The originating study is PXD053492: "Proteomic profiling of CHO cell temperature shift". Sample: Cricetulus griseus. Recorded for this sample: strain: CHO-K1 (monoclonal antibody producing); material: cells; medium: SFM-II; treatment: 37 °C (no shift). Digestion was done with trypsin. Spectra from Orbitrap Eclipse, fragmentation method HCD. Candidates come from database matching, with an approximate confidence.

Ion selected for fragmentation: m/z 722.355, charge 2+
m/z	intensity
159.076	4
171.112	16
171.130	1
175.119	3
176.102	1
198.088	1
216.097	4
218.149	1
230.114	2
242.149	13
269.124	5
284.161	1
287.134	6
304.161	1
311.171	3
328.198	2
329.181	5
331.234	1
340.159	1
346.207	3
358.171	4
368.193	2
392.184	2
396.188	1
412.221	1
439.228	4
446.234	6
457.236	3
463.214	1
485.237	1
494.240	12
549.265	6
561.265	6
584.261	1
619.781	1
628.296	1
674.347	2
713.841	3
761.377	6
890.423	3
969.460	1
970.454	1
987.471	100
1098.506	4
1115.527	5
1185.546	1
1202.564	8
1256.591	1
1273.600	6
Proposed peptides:
1) AVASQPESIDAAER	secure, 99%
PTMs: none; Elemental formula: C59H98N18O24; Intensity explained: 89%; Cleavages seen: 11 of 13
Explained peaks:
- 987.47: y9
- 171.11: b2
- 242.15: b3
- 494.24: y9++
- 1202.56: y11
- 761.38: y7
- 287.13: y2-NH3
- 1273.60: y12
- 446.23: y4
- 561.27: y5
- 549.27: y10-H2O++
- 329.18: b4
- 1115.53: y10
- 216.10: internal-SQ
- 1098.51: y10-NH3
- 159.08: internal-AS
- 439.23: b5-H2O
- 358.17: y3-NH3
- 311.17: b4-H2O
- 457.24: b5
- 175.12: y1
- 890.42: y8
- 713.84: p-NH3++
- 674.35: y6
- 628.30: y12-H2O++
- 970.45: y9-NH3
- 969.46: y9-H2O
- 1185.55: y11-NH3
- 485.24: y9-H2O++
- 304.16: y2
- 198.09: internal-SQ-H2O